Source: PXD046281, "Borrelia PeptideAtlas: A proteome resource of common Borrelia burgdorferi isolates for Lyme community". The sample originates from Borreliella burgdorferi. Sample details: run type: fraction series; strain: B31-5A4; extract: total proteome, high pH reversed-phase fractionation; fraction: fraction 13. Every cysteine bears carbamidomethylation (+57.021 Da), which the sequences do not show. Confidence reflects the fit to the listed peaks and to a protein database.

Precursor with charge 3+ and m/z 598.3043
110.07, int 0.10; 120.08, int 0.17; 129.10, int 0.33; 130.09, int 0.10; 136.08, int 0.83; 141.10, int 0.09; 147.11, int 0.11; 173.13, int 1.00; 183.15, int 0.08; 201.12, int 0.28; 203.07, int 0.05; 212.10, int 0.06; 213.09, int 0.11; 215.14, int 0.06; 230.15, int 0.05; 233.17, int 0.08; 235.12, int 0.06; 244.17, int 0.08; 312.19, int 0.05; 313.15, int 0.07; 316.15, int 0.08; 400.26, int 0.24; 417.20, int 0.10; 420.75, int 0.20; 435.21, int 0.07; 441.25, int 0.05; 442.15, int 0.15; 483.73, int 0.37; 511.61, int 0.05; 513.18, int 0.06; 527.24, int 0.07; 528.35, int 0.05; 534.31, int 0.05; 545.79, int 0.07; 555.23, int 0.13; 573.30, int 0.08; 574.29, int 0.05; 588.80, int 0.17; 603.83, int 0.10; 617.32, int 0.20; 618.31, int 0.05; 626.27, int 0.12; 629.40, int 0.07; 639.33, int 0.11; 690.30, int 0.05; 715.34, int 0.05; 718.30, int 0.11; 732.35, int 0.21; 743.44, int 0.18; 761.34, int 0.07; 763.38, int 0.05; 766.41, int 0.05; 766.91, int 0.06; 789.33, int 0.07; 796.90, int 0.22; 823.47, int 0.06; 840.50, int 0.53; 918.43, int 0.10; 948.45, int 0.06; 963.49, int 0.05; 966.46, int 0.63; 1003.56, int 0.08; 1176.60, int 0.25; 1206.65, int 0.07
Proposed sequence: SISDITPIPHN[+0.9840]GCRPK (almost certain)
Theoretical neutral mass: 1791.8938 Da
Precursor error: -1.5 ppm
Bond coverage: 9 of 15
Order not fixed by the main ion series: S1-I2, S3-I5, P7-I8, G12-R14
Marked peaks:
* 110.07 = imm H
* 129.10 = y_1-H2O+
* 130.09 = y_1-NH3+
* 147.11 = y_1+
* 173.13 = a_2+
* 201.12 = b_2+
* 203.07 = SD internal
* 215.14 = IT internal
* 235.12 = PH internal
* 244.17 = y_2+
* 312.19 = ITP internal
* 316.15 = ISD internal
* 417.20 = SDIT internal
* 435.21 = y_7++
* 483.73 = y_8++
* 588.80 = b_11++
* 617.32 = b_6+
* 618.31 = b_6+ 13C
* 639.33 = y_11++
* 732.35 = y_6+
* 796.90 = y_14++
* 966.46 = y_8+
* 1176.60 = b_11+